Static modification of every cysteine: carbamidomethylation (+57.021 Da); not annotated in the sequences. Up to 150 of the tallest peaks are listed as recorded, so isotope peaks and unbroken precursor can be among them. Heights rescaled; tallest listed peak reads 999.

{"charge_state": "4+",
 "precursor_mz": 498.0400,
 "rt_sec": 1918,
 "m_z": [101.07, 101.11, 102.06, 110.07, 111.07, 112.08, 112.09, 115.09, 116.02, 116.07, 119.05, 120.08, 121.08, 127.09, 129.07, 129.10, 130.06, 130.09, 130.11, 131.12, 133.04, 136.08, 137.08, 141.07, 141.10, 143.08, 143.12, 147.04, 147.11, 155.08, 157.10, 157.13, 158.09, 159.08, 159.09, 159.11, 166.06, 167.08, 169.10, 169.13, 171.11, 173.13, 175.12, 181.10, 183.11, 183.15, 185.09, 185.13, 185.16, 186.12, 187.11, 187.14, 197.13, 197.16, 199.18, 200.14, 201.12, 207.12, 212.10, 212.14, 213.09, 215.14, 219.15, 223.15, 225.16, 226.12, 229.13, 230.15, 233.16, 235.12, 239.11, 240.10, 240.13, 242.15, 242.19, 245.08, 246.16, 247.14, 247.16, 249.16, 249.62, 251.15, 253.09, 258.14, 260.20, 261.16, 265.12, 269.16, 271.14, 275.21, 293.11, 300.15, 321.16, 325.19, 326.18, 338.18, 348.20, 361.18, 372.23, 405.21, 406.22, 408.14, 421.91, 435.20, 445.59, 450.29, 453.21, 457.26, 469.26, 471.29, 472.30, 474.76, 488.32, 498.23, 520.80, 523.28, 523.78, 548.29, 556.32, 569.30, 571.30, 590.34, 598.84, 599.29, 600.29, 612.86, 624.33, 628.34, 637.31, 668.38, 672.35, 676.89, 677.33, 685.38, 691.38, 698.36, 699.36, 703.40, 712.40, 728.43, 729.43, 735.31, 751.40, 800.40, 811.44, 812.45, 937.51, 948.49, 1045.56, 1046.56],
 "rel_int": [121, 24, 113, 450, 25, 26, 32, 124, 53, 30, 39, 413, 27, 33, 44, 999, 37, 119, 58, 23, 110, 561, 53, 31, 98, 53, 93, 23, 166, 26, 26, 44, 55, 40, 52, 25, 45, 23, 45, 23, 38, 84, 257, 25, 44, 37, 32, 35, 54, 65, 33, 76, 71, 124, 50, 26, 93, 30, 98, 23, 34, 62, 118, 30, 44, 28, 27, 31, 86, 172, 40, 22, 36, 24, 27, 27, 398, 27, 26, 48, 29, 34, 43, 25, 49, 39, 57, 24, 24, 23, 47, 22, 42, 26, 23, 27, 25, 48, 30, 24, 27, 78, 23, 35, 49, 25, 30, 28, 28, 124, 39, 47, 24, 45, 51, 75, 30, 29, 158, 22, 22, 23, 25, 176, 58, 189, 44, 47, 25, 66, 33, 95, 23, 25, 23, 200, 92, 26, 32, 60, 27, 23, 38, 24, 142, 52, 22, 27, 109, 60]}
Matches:
* KIFVGTKGIPHLVTHDAR, 99%
Calculated mass: 1988.1320 Da
Mass error: -0.5 ppm
Matched intensity: 34%
Cleavages seen: 11 of 17
Protein match: Small ribosomal subunit protein eS4, X isoform (RPS4X, P62701)
Location: 128-145
Order not shown by the fragments: K1-I2, F3-V4, G5-I9
Annotation:
101.11: a1
110.07: immonium H
111.07: immonium H iso1
112.09: immonium R-NH3
120.08: immonium F
121.08: immonium F iso1
158.09: y1-NH3
175.12: y1
181.10: y3^2
186.12: b3-H2O^2
225.16: b2-NH3
229.13: y2-NH3
240.13: internal-VGT-H2O
242.19: b2
246.16: y2
247.16: y2 iso1
249.62: y4^2
258.14: internal-VGT
300.15: y5^2
338.18: internal-VTH
348.20: internal-IPH
361.18: y3
372.23: b3-NH3
405.21: internal-FVGT
406.22: y7^2
453.21: internal-VTHD
471.29: b4-NH3
472.30: b4-NH3 iso1
474.76: y8^2
488.32: b4
523.28: y9^2
523.78: y9^2 iso1
599.29: y5
600.29: y5 iso1
698.36: y6
699.36: y6 iso1
751.40: y14^2
811.44: y7
812.45: y7 iso1
948.49: y8
1045.56: y9
1046.56: y9 iso1

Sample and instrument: Biological source: Homo sapiens. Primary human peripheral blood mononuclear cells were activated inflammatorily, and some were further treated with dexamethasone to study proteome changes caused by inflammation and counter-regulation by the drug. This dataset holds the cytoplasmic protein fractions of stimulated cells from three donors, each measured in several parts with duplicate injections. Conditions of this sample: material: peripheral blood mononuclear cells; treatment: inflammatory stimulation; extract: cytoplasmic protein fraction; method: Q Exactive, shotgun LC-MS/MS. Digestion enzyme: trypsin. Dissociation method: HCD.